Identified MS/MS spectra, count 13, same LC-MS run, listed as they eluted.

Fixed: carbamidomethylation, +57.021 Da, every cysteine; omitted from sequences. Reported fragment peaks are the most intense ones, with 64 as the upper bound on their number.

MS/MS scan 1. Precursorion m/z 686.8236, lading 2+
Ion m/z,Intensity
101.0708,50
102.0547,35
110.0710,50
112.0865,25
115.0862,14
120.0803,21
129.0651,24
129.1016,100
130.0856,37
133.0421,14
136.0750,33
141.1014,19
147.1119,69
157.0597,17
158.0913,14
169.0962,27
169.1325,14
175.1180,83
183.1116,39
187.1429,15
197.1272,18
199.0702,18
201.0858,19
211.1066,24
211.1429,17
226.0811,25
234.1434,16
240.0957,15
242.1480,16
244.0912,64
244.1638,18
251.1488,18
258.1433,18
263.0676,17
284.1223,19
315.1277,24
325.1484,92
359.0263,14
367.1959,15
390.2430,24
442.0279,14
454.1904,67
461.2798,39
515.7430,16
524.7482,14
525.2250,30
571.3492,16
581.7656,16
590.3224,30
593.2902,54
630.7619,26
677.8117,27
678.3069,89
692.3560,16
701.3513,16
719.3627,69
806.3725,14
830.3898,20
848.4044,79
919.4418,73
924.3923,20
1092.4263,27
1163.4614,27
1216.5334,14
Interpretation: (-17.03)-QVNEAEEEASRK (firm)
Precursor mass error: +4.4 ppm; Backbone bonds with an ion: 9 of 11; Neutral mass: 1371.633 Da
Assignments: 101.0708 (immonium Q), 102.0547 (immonium E), 112.0865 (immonium R-NH3), 129.1016 (y_1-H2O), 130.0856 (y_1-NH3), 147.1119 (y_1), 183.1116 (a_2), 201.0858 (int. EA), 211.1066 (b_2), 226.0811 (int. NE-H2O), 244.0912 (int. NE), 315.1277 (int. NEA), 325.1484 (b_3), 390.2430 (y_3), 454.1904 (b_4), 461.2798 (y_4), 515.7430 (y_9-H2O(2+)), 524.7482 (y_9(2+)), 525.2250 (b_5), 581.7656 (y_10(2+)), 590.3224 (y_5), 677.8117 (prec-H2O(2+)), 678.3069 (prec-NH3(2+)), 701.3513 (y_6-H2O), 719.3627 (y_6), 830.3898 (y_7-H2O), 848.4044 (y_7), 919.4418 (y_8)

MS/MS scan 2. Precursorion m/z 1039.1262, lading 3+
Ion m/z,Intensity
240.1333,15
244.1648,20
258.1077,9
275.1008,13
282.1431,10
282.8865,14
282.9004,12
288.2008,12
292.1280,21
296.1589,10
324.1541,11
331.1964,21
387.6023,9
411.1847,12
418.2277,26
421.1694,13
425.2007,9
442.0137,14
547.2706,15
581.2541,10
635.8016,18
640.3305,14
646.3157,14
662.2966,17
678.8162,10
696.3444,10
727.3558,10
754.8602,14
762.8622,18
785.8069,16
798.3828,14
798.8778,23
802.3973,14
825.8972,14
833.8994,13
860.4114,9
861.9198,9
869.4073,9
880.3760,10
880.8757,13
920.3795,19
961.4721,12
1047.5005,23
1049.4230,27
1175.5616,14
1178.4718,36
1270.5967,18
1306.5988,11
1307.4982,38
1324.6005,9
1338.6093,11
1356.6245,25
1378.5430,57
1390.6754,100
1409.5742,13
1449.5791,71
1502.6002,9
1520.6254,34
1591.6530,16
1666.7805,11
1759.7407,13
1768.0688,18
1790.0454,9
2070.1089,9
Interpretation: SPPESTKPASTADSPAAAAAEEEEEDESSPK (firm)
Precursor mass error: -2.2 ppm; Backbone bonds with an ion: 17 of 30; Neutral mass: 3114.357 Da
Assignments: 240.1333 (int. PAA), 244.1648 (y_2), 282.1431 (b_3), 324.1541 (int. PPE), 331.1964 (y_3), 411.1847 (b_4), 418.2277 (y_4), 547.2706 (y_5), 581.2541 (b_6-H2O), 640.3305 (int. PPESTK), 662.2966 (y_6), 678.8162 (b_14(2+)), 727.3558 (b_7), 762.8622 (b_16(2+)), 798.3828 (b_17(2+)), 798.8778 (b_17(2+) isotope), 833.8994 (b_18(2+)), 860.4114 (b_19-H2O(2+)), 869.4073 (b_19(2+)), 880.3760 (y_17(2+)), 880.8757 (y_17(2+) isotope), 920.3795 (y_8), 1049.4230 (y_9), 1178.4718 (y_10), 1307.4982 (y_11), 1338.6093 (b_14-H2O), 1356.6245 (b_14), 1378.5430 (y_12), 1449.5791 (y_13), 1502.6002 (y_14-H2O), 1520.6254 (y_14), 1591.6530 (y_15), 1666.7805 (b_18), 1759.7407 (y_17)

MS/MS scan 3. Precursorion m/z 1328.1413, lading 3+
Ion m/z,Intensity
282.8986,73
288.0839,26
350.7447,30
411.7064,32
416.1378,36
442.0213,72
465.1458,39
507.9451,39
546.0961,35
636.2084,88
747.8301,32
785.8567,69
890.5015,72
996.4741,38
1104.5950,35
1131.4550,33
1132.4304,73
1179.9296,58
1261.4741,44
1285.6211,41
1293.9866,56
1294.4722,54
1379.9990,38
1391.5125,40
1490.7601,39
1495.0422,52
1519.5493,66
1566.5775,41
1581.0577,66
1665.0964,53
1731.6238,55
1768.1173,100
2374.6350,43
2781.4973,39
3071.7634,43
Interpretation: SQEREDEEEEEEEEEEGEHVEGDDDGDSVNGDEDS (good)
Precursor mass error: -4.1 ppm; Backbone bonds with an ion: 10 of 34; Neutral mass: 3981.402 Da
Assignments: 288.0839 (int. GDD), 416.1378 (int. NGDE), 465.1458 (y_4), 636.2084 (y_6), 1132.4304 (b_9), 1179.9296 (b_19(2+)), 1261.4741 (b_10), 1293.9866 (b_21(2+)), 1379.9990 (b_23(2+)), 1495.0422 (b_25(2+)), 1519.5493 (b_12), 1581.0577 (b_27(2+)), 1665.0964 (b_29-H2O(2+))

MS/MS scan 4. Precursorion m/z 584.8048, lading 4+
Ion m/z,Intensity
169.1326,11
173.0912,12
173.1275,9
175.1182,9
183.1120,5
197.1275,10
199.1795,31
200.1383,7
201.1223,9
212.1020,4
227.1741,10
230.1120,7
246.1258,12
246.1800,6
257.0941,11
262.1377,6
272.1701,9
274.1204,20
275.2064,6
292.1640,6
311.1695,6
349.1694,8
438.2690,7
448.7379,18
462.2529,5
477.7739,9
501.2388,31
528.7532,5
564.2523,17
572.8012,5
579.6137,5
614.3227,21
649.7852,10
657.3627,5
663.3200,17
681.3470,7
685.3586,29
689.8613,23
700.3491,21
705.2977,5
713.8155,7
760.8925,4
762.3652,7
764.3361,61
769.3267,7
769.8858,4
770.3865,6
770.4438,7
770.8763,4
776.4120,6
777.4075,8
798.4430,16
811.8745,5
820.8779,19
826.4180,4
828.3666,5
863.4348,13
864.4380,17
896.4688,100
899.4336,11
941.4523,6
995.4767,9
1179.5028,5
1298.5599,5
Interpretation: DRTQIALCPNNHEVHIYKK (good)
Precursor mass error: +1.9 ppm; Backbone bonds with an ion: 7 of 18; Neutral mass: 2335.190 Da
Assignments: 275.2064 (y_2), 438.2690 (y_3), 501.2388 (b_4), 614.3227 (b_5), 657.3627 (a_6), 681.3470 (y_11-NH3(2+)), 685.3586 (b_6), 689.8613 (y_11(2+)), 770.4438 (a_7), 798.4430 (b_7), 826.4180 (y_13(2+)), 941.4523 (b_8-NH3)

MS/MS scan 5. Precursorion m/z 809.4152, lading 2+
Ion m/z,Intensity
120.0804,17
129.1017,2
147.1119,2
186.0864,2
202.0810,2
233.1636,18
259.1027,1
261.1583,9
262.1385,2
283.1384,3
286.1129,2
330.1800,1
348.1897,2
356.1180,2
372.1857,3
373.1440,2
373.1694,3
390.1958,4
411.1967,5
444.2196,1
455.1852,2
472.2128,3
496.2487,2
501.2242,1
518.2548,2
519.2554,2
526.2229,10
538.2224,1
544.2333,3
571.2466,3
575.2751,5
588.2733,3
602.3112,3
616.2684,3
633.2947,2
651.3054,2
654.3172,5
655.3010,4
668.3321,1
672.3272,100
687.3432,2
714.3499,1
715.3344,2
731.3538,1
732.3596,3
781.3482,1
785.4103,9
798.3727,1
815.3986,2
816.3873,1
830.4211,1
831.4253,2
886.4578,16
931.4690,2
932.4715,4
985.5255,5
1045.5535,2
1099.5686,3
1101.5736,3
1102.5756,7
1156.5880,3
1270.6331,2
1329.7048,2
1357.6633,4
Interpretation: FLSNGNVTIPGQQDK (firm)
Precursor mass error: +0.0 ppm; Backbone bonds with an ion: 13 of 14; Neutral mass: 1616.816 Da
Assignments: 120.0804 (immonium F), 129.1017 (y_1-H2O), 147.1119 (y_1), 202.0810 (int. SN), 233.1636 (a_2), 259.1027 (int. SNG), 261.1583 (b_2), 262.1385 (y_2), 283.1384 (int. PGQ), 286.1129 (int. NGN), 330.1800 (b_3-H2O), 348.1897 (b_3), 372.1857 (y_3-H2O), 373.1440 (int. SNGN), 373.1694 (y_3-NH3), 390.1958 (y_3), 411.1967 (int. PGQQ), 444.2196 (b_4-H2O), 501.2242 (y_4-NH3), 518.2548 (y_4), 519.2554 (b_5), 526.2229 (int. PGQQD), 575.2751 (y_5), 616.2684 (b_6-NH3), 633.2947 (b_6), 654.3172 (y_6-H2O), 655.3010 (y_6-NH3), 672.3272 (y_6), 714.3499 (b_7-H2O), 715.3344 (b_7-NH3), 732.3596 (b_7), 785.4103 (y_7), 815.3986 (b_8-H2O), 816.3873 (b_8-NH3), 886.4578 (y_8), 985.5255 (y_9), 1099.5686 (y_10), 1156.5880 (y_11), 1270.6331 (y_12), 1357.6633 (y_13)
Probable second peptide in the scan: GAGTGGLGLTVEGPTEAK (2+, m/z 807.92): 186.0864 (b_3), 602.3112 (y_6), 731.3538 (y_7), 830.4211 (y_8), 931.4690 (y_9), 1101.5736 (y_11)

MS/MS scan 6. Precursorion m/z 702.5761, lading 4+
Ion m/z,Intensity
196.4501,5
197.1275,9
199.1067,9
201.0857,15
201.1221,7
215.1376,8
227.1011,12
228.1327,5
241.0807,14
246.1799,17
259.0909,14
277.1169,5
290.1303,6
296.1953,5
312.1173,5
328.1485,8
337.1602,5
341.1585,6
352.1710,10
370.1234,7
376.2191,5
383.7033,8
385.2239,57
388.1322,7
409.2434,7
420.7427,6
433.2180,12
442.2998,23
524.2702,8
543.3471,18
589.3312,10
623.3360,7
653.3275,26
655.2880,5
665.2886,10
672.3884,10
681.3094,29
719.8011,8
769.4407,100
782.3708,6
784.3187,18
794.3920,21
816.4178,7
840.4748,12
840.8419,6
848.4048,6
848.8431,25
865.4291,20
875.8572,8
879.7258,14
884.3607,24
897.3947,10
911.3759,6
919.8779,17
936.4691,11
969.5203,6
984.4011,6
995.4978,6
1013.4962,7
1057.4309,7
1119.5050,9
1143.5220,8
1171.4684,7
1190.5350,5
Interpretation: KFEEMKEEEEEEEAAEAPETPVVK (firm)
Precursor mass error: +0.4 ppm; Backbone bonds with an ion: 12 of 23; Neutral mass: 2806.275 Da
Assignments: 197.1275 (int. PV), 199.1067 (int. TP), 201.0857 (int. EA), 227.1011 (int. PE), 241.0807 (int. EE-H2O), 246.1799 (y_2), 259.0909 (int. EE), 277.1169 (int. FE), 296.1953 (int. PVV), 328.1485 (int. PET), 370.1234 (int. EEE-H2O), 376.2191 (y_7-H2O(2+)), 385.2239 (y_7(2+)), 388.1322 (int. EEE), 420.7427 (y_8(2+)), 442.2998 (y_4), 524.2702 (int. PETPV), 543.3471 (y_5), 623.3360 (int. PETPVV), 665.2886 (b_5), 672.3884 (y_6), 719.8011 (b_11(2+)), 769.4407 (y_7), 784.3187 (b_12(2+)), 840.4748 (y_8), 848.8431 (b_13(2+)), 884.3607 (b_14(2+)), 919.8779 (b_15(2+)), 969.5203 (y_9), 984.4011 (b_16(2+))

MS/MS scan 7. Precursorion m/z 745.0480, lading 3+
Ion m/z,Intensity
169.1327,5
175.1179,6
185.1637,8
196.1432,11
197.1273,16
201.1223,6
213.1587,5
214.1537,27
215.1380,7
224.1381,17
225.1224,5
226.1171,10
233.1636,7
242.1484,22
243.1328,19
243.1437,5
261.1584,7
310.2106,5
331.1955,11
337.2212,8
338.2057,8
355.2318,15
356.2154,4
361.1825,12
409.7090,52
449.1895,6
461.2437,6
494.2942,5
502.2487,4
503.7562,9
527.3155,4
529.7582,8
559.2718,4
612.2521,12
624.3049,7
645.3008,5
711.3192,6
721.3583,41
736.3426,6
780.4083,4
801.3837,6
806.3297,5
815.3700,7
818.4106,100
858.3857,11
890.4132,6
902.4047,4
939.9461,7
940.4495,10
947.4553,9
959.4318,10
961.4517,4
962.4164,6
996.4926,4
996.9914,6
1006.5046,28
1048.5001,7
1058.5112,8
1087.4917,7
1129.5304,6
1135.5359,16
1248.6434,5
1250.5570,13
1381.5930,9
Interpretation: QLIVGVNKMDSTEPPYSQAR (firm)
Precursor mass error: +0.6 ppm; Backbone bonds with an ion: 13 of 19; Neutral mass: 2232.122 Da
Assignments: 175.1179 (y_1), 185.1637 (int. IV-CO), 213.1587 (int. IV), 214.1537 (a_2), 224.1381 (b_2-H2O), 225.1224 (b_2-NH3), 242.1484 (b_2), 243.1437 (int. NK), 337.2212 (b_3-H2O), 338.2057 (b_3-NH3), 355.2318 (b_3), 361.1825 (y_6(2+)), 409.7090 (y_7(2+)), 461.2437 (y_4), 494.2942 (b_5-NH3), 624.3049 (y_5), 721.3583 (y_6), 801.3837 (y_7-NH3), 818.4106 (y_7), 890.4132 (y_16(2+)), 939.9461 (y_17(2+)), 940.4495 (y_17(2+) isotope), 947.4553 (y_8), 996.4926 (y_18(2+)), 996.9914 (y_18(2+) isotope), 1048.5001 (y_9), 1135.5359 (y_10), 1250.5570 (y_11), 1381.5930 (y_12)

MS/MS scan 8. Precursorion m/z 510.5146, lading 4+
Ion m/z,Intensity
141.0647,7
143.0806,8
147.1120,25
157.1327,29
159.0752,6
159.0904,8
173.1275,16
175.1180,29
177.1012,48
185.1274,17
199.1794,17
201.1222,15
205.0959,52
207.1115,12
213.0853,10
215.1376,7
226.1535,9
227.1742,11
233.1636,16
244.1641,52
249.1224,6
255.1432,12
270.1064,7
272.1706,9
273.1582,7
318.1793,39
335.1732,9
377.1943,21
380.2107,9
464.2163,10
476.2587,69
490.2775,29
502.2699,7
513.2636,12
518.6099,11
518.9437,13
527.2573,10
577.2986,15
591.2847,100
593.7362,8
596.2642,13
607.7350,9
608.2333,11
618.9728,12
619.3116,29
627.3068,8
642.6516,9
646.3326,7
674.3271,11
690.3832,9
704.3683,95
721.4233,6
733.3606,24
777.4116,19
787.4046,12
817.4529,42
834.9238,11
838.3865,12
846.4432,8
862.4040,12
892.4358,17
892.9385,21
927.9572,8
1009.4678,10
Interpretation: LAADDFRLKFENELAMR (firm)
Precursor mass error: -0.6 ppm; Backbone bonds with an ion: 11 of 16; Neutral mass: 2038.029 Da
Assignments: 157.1327 (a_2), 175.1180 (y_1), 185.1274 (b_2), 377.1943 (y_3), 490.2775 (y_4), 518.6099 (y_12(3+)), 518.9437 (y_12(3+) isotope), 618.9728 (y_15(3+)), 642.6516 (y_16(3+)), 733.3606 (y_6), 777.4116 (y_12(2+)), 834.9238 (y_13(2+)), 862.4040 (y_7), 892.4358 (y_14(2+)), 892.9385 (y_14(2+) isotope), 927.9572 (y_15(2+)), 1009.4678 (y_8)

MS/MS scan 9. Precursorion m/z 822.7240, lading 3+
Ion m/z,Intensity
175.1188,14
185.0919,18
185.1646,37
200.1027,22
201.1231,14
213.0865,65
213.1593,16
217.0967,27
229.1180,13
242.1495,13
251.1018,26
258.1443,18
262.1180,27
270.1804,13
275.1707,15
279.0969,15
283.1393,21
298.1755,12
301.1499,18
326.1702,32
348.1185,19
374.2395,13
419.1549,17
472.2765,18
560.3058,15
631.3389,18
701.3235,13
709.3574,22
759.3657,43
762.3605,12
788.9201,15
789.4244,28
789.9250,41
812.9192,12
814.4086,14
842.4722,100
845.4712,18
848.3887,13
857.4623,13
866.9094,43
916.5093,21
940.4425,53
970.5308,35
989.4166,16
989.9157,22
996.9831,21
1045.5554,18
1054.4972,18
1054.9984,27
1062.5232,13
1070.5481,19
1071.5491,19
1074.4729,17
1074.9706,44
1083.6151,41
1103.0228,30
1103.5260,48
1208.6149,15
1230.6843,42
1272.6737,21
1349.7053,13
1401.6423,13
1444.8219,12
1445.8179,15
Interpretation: FNPDIFSPGVRFPDDSADDVQK (good)
Precursor mass error: +0.1 ppm; Backbone bonds with an ion: 8 of 21; Neutral mass: 2465.150 Da
Assignments: 258.1443 (y_2-NH3), 262.1180 (b_2), 275.1707 (y_2), 374.2395 (y_3), 762.3605 (y_7), 866.9094 (y_16(2+)), 940.4425 (y_17(2+)), 996.9831 (y_18(2+)), 1054.4972 (y_19(2+)), 1054.9984 (y_19(2+) isotope), 1103.0228 (y_20(2+)), 1103.5260 (y_20(2+) isotope)

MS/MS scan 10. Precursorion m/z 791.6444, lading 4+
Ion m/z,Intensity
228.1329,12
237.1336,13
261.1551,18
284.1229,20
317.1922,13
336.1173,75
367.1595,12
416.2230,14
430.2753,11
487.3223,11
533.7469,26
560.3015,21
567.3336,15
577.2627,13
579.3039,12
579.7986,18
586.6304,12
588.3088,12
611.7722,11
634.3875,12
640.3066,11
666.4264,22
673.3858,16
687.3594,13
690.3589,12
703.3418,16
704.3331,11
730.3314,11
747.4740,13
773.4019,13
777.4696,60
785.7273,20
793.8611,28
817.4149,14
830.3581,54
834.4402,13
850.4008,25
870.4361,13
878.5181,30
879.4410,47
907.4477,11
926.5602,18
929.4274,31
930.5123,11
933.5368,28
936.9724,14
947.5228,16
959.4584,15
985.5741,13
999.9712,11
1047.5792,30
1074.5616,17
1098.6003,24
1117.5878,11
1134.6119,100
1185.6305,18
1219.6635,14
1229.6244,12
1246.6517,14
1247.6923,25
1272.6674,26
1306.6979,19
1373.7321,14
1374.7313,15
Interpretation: QDIVHQLLGNGACPDATTSSGYTPLHLAAR (firm)
Precursor mass error: -1.0 ppm; Backbone bonds with an ion: 15 of 29; Neutral mass: 3162.548 Da
Assignments: 284.1229 (int. PDA), 317.1922 (y_3), 430.2753 (y_4), 567.3336 (y_5), 579.3039 (b_11-H2O(2+)), 579.7986 (b_11-NH3(2+)), 586.6304 (y_17(3+)), 588.3088 (b_11(2+)), 687.3594 (y_13(2+)), 704.3331 (b_6-NH3), 773.4019 (y_15(2+)), 777.4696 (y_7), 817.4149 (b_7-NH3), 834.4402 (b_7), 870.4361 (y_17-H2O(2+)), 878.5181 (y_8), 879.4410 (y_17(2+)), 947.5228 (b_8), 959.4584 (y_18(2+)), 1098.6003 (y_10), 1185.6305 (y_11), 1229.6244 (b_12-NH3), 1246.6517 (b_12), 1272.6674 (y_12)

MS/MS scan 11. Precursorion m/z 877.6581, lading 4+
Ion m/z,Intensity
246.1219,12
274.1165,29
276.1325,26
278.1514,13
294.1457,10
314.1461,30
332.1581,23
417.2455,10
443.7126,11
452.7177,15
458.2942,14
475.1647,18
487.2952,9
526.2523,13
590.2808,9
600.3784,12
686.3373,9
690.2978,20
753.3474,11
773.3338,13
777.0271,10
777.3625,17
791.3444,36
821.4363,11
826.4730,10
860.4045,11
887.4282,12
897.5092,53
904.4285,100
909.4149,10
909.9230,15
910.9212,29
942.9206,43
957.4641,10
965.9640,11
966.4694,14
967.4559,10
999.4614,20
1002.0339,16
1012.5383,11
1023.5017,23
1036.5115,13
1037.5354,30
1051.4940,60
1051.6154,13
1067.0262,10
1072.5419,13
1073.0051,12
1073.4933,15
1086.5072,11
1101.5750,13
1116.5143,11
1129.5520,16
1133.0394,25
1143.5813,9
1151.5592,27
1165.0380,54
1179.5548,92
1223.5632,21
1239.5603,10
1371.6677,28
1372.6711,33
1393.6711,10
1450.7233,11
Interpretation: FRCPETLFQPSFIGM(+15.99)ESAGIHETTYNSIMK (good)
Precursor mass error: -7.9 ppm; Backbone bonds with an ion: 14 of 29; Neutral mass: 3506.603 Da
Assignments: 276.1325 (int. FQ), 278.1514 (y_2), 314.1461 (int. PSF-H2O), 332.1581 (int. PSF), 443.7126 (b_7-H2O(2+)), 452.7177 (b_7(2+)), 526.2523 (b_8(2+)), 590.2808 (b_9(2+)), 690.2978 (b_5), 773.3338 (b_6-H2O), 777.0271 (y_21(3+)), 777.3625 (y_21(3+) isotope), 791.3444 (b_6), 904.4285 (b_7), 910.9212 (y_17-CH4SO(2+)), 942.9206 (y_17(2+)), 957.4641 (y_8), 999.4614 (y_18(2+)), 1023.5017 (a_8), 1051.4940 (b_8), 1073.0051 (y_19(2+)), 1086.5072 (y_9), 1116.5143 (y_20(2+)), 1133.0394 (y_21-CH4SO(2+)), 1151.5592 (a_9), 1165.0380 (y_21(2+)), 1179.5548 (b_9), 1223.5632 (y_10), 1393.6711 (y_12)

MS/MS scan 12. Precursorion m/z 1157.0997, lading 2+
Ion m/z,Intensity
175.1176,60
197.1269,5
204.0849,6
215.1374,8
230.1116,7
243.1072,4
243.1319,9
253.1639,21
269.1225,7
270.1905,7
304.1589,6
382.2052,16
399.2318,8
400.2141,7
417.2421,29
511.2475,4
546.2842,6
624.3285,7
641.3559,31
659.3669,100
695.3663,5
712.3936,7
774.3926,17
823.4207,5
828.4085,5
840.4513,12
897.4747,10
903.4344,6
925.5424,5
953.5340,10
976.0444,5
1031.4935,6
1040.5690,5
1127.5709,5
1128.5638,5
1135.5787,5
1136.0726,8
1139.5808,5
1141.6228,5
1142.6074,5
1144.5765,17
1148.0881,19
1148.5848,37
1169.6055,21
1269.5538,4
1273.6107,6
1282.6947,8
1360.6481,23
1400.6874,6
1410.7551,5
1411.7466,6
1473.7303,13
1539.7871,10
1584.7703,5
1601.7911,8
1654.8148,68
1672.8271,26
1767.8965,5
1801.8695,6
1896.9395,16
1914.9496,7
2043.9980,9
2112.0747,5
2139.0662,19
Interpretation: IRELEAQLSELQEDLELER (firm)
Precursor mass error: -0.5 ppm; Backbone bonds with an ion: 17 of 18; Neutral mass: 2312.185 Da
Assignments: 175.1176 (y_1), 215.1374 (int. EL-CO), 243.1319 (int. EL), 253.1639 (b_2-NH3), 270.1905 (b_2), 304.1589 (y_2), 382.2052 (b_3-NH3), 399.2318 (b_3), 400.2141 (y_3-NH3), 417.2421 (y_3), 546.2842 (y_4), 624.3285 (b_5-NH3), 641.3559 (b_5), 659.3669 (y_5), 695.3663 (b_6-NH3), 712.3936 (b_6), 774.3926 (y_6), 823.4207 (b_7-NH3), 828.4085 (y_14-NH3(2+)), 840.4513 (b_7), 903.4344 (y_7), 925.5424 (a_8), 953.5340 (b_8), 1031.4935 (y_8), 1040.5690 (b_9), 1144.5765 (y_9), 1148.0881 (prec-H2O(2+)), 1148.5848 (prec-NH3(2+)), 1169.6055 (b_10), 1273.6107 (y_10), 1282.6947 (b_11), 1360.6481 (y_11), 1410.7551 (b_12), 1411.7466 (b_12 isotope), 1473.7303 (y_12), 1539.7871 (b_13), 1584.7703 (y_13-NH3), 1601.7911 (y_13), 1654.8148 (b_14), 1672.8271 (y_14), 1767.8965 (b_15), 1801.8695 (y_15), 1896.9395 (b_16), 1914.9496 (y_16), 2043.9980 (y_17), 2139.0662 (b_18)

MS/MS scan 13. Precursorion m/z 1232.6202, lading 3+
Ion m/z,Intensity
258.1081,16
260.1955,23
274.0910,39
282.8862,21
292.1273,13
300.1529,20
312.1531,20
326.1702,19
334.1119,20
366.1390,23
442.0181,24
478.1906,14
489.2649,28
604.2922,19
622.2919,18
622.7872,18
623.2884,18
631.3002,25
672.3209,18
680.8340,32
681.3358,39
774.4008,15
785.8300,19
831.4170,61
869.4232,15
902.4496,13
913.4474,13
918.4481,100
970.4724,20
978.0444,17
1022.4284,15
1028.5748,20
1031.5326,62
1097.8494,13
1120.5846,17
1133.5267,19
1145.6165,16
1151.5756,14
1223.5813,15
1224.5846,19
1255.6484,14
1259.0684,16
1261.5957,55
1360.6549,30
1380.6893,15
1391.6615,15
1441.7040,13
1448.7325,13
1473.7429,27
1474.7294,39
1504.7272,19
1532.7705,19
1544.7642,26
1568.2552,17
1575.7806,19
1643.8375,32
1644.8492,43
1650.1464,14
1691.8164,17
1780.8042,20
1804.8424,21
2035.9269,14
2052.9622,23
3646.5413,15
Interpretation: GAIHTFQNTYQVLAVTFNDTSDQILSGGIDNDIK (good)
Precursor mass error: +7.4 ppm; Backbone bonds with an ion: 18 of 33; Neutral mass: 3694.839 Da
Assignments: 260.1955 (y_2), 292.1273 (int. YQ), 478.1906 (int. TFND), 489.2649 (y_4), 604.2922 (y_5), 622.2919 (b_11-H2O(2+)), 622.7872 (b_11-NH3(2+)), 623.2884 (b_11-NH3(2+) isotope), 631.3002 (b_11(2+)), 672.3209 (b_12-NH3(2+)), 680.8340 (b_12(2+)), 681.3358 (b_12(2+) isotope), 774.4008 (y_7), 831.4170 (y_8), 869.4232 (b_8), 918.4481 (y_9), 970.4724 (b_9), 1031.5326 (y_10), 1133.5267 (b_10), 1255.6484 (y_12-NH3), 1261.5957 (b_11), 1360.6549 (b_12), 1380.6893 (b_25-H2O(2+)), 1473.7429 (b_13), 1474.7294 (y_14), 1544.7642 (b_14), 1575.7806 (y_15), 1643.8375 (b_15), 1644.8492 (b_15 isotope), 1804.8424 (y_17), 2035.9269 (y_19-NH3), 2052.9622 (y_19)

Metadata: The sample was taken from Sparus aurata. Sample details: material: skin mucus; treatment: hypoxia. Proteolytic enzyme: trypsin. Analysis was carried out on Q Exactive.